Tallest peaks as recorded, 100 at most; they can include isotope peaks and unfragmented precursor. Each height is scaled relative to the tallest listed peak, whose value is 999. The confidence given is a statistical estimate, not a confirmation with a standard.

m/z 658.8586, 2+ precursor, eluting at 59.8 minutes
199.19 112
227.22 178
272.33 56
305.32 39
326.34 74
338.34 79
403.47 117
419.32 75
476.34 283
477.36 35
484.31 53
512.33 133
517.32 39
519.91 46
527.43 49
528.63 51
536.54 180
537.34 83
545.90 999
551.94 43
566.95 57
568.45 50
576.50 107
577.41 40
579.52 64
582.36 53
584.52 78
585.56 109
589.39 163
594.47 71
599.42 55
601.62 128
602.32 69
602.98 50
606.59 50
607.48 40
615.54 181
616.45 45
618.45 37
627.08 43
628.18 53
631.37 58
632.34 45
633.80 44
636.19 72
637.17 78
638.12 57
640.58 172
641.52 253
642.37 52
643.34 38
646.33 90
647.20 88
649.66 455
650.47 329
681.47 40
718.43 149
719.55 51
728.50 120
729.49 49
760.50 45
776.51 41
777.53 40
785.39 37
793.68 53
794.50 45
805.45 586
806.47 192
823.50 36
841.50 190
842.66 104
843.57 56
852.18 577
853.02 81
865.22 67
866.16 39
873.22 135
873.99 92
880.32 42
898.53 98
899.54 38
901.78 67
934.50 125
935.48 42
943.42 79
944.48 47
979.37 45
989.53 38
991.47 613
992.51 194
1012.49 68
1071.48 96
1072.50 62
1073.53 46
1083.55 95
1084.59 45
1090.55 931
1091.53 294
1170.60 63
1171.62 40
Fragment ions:
| m/z | ion |
|---|---|
| 305.32 | y_3 |
| 419.32 | y_4 |
| 476.34 | y_5 |
| 589.39 | y_6 |
| 718.43 | y_7 |
| 805.45 | y_8 |
| 403.47 | y_8 2+ |
| 934.50 | y_9 |
| 991.47 | y_10 |
| 1090.55 | y_11 |
| 545.90 | y_11 2+ |
| 227.22 | b_2 |
| 326.34 | b_3 |
| 512.33 | b_5 |
| 599.42 | b_6 |
| 728.50 | b_7 |
| 841.50 | b_8 |
| 898.53 | b_9 |
| 1012.49 | b_10 |
| 1083.55 | b_11 |
| 1170.60 | b_12 |
| 823.50 | b_8-H2O |
| 199.19 | a_2 |
| 484.31 | a_5 |
| 649.66 | parent-H2O 2+ |
| 477.36 | y_5 isotope |
| 719.55 | y_7 isotope |
| 729.49 | b_7 isotope |
| 806.47 | y_8 isotope |
| 842.66 | b_8 isotope |
| 899.54 | b_9 isotope |
| 935.48 | y_9 isotope |
| 992.51 | y_10 isotope |
| 1084.59 | b_11 isotope |
| 1091.53 | y_11 isotope |
| 1171.62 | b_12 isotope |
Rank 1: IIVGESELGNASK - near certain
Chemical formula: C56H97N15O21
Calculated mass: 1315.6983 Da
Error: +3.3 ppm
Share of listed intensity explained: 57%
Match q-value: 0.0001

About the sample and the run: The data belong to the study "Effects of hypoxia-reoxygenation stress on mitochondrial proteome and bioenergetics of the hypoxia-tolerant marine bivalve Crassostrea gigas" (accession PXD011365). Taxonomy: Magallana gigas. For digestion, trypsin was used. Fragmentation: CID. Low-resolution MS/MS; allow 0.5 m/z on fragment masses.